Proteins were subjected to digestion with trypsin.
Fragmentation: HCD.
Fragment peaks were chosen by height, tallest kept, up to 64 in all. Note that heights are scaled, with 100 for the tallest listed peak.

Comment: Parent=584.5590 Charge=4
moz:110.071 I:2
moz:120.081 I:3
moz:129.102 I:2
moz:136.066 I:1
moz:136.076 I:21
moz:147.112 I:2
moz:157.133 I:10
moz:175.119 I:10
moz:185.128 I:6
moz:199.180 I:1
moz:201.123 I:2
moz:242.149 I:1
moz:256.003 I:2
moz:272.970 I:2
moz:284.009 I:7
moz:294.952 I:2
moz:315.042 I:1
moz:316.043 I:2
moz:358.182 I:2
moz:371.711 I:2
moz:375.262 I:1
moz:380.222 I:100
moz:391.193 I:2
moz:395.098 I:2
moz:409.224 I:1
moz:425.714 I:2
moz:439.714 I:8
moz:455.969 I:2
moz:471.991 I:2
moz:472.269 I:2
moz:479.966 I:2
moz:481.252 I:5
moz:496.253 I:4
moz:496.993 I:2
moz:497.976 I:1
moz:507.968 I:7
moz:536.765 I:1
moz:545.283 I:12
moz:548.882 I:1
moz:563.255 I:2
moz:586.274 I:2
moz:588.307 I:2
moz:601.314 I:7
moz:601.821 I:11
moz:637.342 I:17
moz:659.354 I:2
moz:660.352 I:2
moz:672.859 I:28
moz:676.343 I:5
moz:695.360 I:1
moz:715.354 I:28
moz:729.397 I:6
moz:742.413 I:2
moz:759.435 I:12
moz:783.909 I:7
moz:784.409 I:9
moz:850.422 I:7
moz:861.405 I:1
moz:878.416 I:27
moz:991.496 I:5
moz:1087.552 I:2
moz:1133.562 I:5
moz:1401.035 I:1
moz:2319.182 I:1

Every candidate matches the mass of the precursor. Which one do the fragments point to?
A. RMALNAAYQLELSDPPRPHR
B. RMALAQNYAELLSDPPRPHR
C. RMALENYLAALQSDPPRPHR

Answer: C

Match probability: 0.99
Ions assigned: 380.22 = y6++; 715.35 = b6; 672.86 = y12++; 878.42 = b7; 136.08 = imm Y; 637.34 = y11++; 759.44 = y6; 545.28 = y9++; 601.82 = y10++; 175.12 = y1; 157.13 = internal AL-CO; 439.71 = b7++; 601.31 = b5; 850.42 = a7; 729.40 = y13++; 185.13 = internal AL; 481.25 = y8++; 991.50 = b8; 1133.56 = b10; 496.25 = b8++; 472.27 = b4; 358.18 = b6++; 110.07 = imm H; 371.71 = y6-NH3++; 742.41 = y6-NH3; 136.07 = b2-NH3++; 242.15 = internal LQ; 409.22 = y3; 536.77 = y9-NH3++